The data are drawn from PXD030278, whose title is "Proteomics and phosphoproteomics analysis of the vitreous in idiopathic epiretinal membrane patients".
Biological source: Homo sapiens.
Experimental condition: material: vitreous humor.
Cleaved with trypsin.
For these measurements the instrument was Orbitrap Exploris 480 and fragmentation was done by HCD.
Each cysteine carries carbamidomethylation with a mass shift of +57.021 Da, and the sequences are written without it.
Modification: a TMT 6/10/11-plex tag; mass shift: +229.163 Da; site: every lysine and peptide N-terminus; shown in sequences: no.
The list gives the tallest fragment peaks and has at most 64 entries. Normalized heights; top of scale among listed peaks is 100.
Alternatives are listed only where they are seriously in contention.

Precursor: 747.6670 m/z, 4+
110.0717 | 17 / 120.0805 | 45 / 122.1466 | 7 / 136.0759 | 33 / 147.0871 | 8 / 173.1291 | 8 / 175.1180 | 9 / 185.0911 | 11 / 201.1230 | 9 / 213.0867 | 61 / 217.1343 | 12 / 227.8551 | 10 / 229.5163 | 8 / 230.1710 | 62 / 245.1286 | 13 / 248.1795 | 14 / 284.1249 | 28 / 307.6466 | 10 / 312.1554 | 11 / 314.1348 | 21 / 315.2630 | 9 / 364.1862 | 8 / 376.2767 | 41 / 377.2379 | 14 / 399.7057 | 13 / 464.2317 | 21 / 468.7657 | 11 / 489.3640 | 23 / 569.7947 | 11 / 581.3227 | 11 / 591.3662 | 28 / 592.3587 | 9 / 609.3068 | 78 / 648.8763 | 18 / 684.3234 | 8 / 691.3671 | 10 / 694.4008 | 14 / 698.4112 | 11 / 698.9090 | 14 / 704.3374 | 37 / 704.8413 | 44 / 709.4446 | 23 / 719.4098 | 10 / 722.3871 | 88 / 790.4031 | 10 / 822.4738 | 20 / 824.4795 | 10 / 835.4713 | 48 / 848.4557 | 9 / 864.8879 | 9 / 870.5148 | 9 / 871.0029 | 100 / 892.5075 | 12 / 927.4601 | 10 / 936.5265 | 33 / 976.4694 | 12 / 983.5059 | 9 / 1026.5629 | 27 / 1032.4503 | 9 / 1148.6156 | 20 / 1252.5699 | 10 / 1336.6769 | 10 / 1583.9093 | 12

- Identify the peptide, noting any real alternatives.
  SYEIITPDVPFTVDKDGYIK
Confidence: 0.99

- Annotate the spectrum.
  871.0029 [y(11) 2+], 722.3871 [b(4)], 609.3068 [b(3)], 230.1710 [intact tag], 213.0867 [internal-PD], 835.4713 [b(5)], 120.0805 [imm F], 376.2767 [y(1)], 936.5265 [b(6)], 136.0759 [imm Y], 591.3662 [y(6) 2+], 1026.5629 [y(14) 2+], 709.4446 [y(4)], 489.3640 [y(2)], 314.1348 [internal-TPD], 822.4738 [y(10) 2+], 1148.6156 [b(8)], 648.8763 [y(7) 2+], 694.4008 [a(4)], 698.9090 [y(8) 2+ iso1], 245.1286 [internal-PF], 217.1343 [internal-PF-CO], 185.0911 [internal-PD-CO], 312.1554 [internal-PDV], 581.3227 [a(3)], 698.4112 [y(8) 2+], 824.4795 [y(5)], 201.1230 [internal-TV], 173.1291 [internal-TV-CO]

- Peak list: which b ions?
  b3, b4, b5, b6 and b8.

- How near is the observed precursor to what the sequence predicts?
  Calculation gives m/z 747.6701, hence an error of -4.1 ppm.

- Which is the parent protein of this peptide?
  Calsyntenin-1 (CLSTN1, O94985), residues 201 to 220.